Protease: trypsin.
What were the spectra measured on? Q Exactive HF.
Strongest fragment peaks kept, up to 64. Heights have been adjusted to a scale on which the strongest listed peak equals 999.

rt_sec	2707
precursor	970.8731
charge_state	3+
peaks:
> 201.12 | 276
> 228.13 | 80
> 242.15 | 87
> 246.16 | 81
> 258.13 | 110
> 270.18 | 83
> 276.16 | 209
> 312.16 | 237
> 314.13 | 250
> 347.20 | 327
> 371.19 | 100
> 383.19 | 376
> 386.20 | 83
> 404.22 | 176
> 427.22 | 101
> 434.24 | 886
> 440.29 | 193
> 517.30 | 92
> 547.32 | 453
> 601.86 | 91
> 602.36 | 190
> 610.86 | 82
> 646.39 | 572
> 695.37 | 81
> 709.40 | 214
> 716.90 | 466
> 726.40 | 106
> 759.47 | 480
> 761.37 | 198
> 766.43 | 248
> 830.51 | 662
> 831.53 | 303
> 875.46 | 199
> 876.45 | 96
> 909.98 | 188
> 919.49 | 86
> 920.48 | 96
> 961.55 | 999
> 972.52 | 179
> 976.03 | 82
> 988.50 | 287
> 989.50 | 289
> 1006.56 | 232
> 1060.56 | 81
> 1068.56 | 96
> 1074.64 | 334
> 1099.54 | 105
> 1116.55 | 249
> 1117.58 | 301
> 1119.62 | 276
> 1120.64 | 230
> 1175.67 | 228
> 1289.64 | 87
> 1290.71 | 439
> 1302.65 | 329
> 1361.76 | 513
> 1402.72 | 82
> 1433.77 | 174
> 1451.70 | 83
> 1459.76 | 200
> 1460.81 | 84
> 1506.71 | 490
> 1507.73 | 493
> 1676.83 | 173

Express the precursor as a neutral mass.
By the relation M = (m/z − 1.00728) × 3, M is 2909.597 Da.

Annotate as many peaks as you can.
y2 at 246.16; y3 at 347.20; y4 at 434.24; y5 at 547.32; b11-18^2+ at 601.86; b11^2+ at 610.86; y6 at 646.39; b6 at 709.40; b13-18^2+ at 716.90; y7 at 759.47; b14-18^2+ at 766.43; y8 at 830.51; b17-18^2+ at 909.98; y9 at 961.55; b9 at 1006.56; y10 at 1074.64; y11 at 1175.67; y12 at 1290.71; y13 at 1361.76; y14 at 1460.81

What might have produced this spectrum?
ILLMHTPTVLTETVADTLMALVLSTAR
Probability correct: 99%

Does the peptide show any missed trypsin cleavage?
None were missed.

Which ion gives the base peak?
m/z 961.55 = y9; the last 9 residues (MALVLSTAR), charge 1+.

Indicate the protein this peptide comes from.
Glyoxylate/hydroxypyruvate reductase B (tkrA, P58220), residues 90 to 116.

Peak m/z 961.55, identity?
The ion observed at m/z 961.55 is y9. It represents the last 9 residues (MALVLSTAR), charge 1+.